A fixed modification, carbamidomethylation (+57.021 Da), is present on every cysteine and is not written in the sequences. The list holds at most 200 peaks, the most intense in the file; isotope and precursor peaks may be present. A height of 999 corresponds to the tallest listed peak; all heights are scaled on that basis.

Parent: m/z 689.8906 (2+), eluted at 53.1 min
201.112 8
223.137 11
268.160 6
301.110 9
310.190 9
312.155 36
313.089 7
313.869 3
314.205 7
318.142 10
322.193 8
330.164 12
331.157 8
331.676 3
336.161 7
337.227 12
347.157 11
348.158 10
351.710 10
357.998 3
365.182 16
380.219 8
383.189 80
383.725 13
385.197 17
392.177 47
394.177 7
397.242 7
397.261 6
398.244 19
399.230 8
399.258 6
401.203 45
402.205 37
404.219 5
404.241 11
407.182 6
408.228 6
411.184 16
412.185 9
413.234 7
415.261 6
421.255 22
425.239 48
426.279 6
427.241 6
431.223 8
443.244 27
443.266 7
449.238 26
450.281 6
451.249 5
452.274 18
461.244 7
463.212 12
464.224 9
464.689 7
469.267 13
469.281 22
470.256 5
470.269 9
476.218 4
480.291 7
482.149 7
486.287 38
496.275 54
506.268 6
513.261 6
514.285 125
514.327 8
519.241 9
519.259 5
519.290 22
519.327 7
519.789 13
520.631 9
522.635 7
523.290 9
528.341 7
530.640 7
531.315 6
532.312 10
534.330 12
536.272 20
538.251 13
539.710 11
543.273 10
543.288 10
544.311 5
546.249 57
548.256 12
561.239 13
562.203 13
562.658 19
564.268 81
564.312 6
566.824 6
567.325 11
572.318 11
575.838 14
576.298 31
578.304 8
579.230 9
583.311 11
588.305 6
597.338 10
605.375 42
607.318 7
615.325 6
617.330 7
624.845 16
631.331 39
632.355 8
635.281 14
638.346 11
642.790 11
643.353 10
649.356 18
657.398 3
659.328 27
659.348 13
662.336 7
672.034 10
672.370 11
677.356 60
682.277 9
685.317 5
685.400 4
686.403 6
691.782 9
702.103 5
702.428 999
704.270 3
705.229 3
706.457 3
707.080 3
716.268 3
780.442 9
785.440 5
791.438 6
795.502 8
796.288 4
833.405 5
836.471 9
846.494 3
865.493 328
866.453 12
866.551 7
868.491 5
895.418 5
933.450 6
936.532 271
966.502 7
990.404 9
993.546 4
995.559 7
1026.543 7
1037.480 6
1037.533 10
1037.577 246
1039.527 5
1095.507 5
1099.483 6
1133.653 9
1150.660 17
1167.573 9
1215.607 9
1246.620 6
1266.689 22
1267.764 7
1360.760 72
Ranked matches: {"LDLTAYPAIVFR": 0.99}
Modified residues: none; Matched intensity: 61%; Cleavages seen: 7 of 11; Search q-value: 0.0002; From protein: Ribosome hibernation promoting factor (hpf, A0A0H3CE34); Position in protein: 161-172; Species: Caulobacter vibrioides
Fragment annotation: internal DLT-H2O (312.155), a3+ (314.205), internal DLT (330.164), internal DLTA (401.203), y3+ (421.255), b4-H2O+ (425.239), b4+ (443.244), internal LTAY (449.238), a5+ (486.287), b5-H2O+ (496.275), b5+ (514.285), y9++ (519.290), y9++ M+1 (519.789), y10-H2O++ (566.824), y10-NH3++ (567.325), y10++ (575.838), y5+ (605.375), a6+ (649.356), b6-H2O+ (659.348), b6+ (677.356), y6-NH3+ (685.400), y6+ (702.428), y7+ (865.493), y8+ (936.532), y9+ (1037.577), y10+ (1150.660)

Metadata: Source organism: Caulobacter vibrioides NA1000. Sample details: strain: NA1000; medium: PYE. The peptides result from digestion with trypsin. Recorded on timsTOF Pro.